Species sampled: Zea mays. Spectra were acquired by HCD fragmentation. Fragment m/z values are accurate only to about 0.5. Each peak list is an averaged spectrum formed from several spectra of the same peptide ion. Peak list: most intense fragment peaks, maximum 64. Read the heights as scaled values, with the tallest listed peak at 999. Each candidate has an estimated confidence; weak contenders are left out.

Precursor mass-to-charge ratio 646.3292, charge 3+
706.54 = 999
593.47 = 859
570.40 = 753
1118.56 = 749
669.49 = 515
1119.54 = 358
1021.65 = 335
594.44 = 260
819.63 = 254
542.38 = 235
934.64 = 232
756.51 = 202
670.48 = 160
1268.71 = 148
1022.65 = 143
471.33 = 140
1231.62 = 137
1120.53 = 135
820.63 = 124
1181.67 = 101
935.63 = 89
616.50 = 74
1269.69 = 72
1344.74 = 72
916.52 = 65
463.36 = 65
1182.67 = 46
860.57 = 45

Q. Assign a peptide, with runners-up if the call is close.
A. RC(+57.02)PGVVSC(+57.02)SDILIYAAR, probability 99%

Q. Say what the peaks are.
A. 593.47 = y5, 706.54 = y6, 819.63 = y7, 934.64 = y8, 1021.65 = y9, 1181.67 = y10, 1268.71 = y11, 471.33 = b4, 570.40 = b5, 669.49 = b6, 756.51 = b7, 916.52 = b8, 1118.56 = b10, 1231.62 = b11, 616.50 = b11^2, 1344.74 = b12, 463.36 = y4-NH3, 542.38 = a5, 594.44 = y5 13C, 670.48 = b6 13C, 820.63 = y7 13C, 935.63 = y8 13C, 1022.65 = y9 13C, 1119.54 = b10 13C, 1182.67 = y10 13C, 1269.69 = y11 13C